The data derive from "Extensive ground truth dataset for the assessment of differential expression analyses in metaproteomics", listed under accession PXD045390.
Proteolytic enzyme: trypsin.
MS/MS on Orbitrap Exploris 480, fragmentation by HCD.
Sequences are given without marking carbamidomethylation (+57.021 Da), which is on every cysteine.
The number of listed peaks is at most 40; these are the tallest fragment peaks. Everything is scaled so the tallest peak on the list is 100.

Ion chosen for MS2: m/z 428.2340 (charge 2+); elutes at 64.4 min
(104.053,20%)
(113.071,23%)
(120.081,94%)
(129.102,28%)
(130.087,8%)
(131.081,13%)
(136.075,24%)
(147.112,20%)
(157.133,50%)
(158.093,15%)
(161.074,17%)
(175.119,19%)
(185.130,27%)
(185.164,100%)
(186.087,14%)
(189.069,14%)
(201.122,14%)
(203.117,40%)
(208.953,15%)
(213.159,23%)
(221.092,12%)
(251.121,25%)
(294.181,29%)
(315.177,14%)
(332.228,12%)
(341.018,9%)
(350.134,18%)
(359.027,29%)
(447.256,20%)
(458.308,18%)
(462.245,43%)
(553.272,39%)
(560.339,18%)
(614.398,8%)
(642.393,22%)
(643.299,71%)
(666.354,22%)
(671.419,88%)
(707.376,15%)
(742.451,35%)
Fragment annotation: y1 +K at 147.112 | y2 +F at 294.181 | y5 +GYE at 643.299 | b2 +LV at 213.159 | y1-H2O at 129.102 | y1-NH3 at 130.087 | a2 at 185.164 | internal GYE at 350.134 | imm. F at 120.081 | imm. Y at 136.075
Suggested sequence: LVGYEFK
Est. probability: 75%
Measured neutral mass: 854.453 Da
Another precursor seems to contribute: FMNAIM(+15.99)LDGKK (3+), giving y3 at 332.228 | y4 at 447.256 | y5 at 560.339 | y6 at 707.376